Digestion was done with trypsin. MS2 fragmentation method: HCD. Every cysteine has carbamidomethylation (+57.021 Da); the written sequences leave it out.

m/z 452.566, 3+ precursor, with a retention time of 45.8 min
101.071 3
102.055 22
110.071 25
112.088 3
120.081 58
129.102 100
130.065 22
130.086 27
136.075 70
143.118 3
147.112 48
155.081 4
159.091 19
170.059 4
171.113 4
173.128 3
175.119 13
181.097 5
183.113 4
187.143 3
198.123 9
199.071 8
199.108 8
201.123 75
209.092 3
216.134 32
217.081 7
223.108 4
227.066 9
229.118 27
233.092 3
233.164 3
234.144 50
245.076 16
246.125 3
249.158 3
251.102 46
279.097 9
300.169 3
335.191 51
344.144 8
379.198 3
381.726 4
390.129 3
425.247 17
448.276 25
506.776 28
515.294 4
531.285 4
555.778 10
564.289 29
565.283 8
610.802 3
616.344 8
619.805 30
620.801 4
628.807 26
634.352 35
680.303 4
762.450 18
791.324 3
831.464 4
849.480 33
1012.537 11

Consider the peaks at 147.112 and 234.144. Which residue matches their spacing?
The match is serine (S): gap 87.032, residue mass 87.032.

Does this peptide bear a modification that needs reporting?
None.

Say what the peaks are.
ion	m/z
imm(E)	102.055
y1-H2O	129.102
y1-NH3	130.086
imm(Y)	136.075
y1	147.112
imm(W)	159.091
a2	201.123
y2-H2O	216.134
internal-ED-CO	217.081
internal-YS-CO	223.108
internal-ED-H2O	227.066
b2	229.118
internal-YS-H2O	233.092
y2	234.144
internal-ED	245.076
internal-YS	251.102
internal-DY	279.097
internal-WI	300.169
y3	335.191
b3	344.144
internal-YSK	379.198
y6++	381.726
y7++	425.247
y4	448.276
y8++	506.776
internal-SKWI	515.294
y9-NH3++	555.778
y9++	564.289
y5-H2O	616.344
y10-H2O++	619.805
y10++	628.807
y5	634.352
y6	762.450
y7-H2O	831.464
y7	849.480
y8	1012.537

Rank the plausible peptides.
1) VEDYSKWITSK 99%

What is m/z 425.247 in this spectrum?
The peak at m/z 425.247 belongs to y7++, i.e. the last 7 residues (SKWITSK), charge 2+.

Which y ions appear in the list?
y1, y2, y3, y4, y5, y6, y7, y8, y9 and y10.

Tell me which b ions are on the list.
b2 and b3.

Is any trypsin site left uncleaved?
1 altogether: after K6.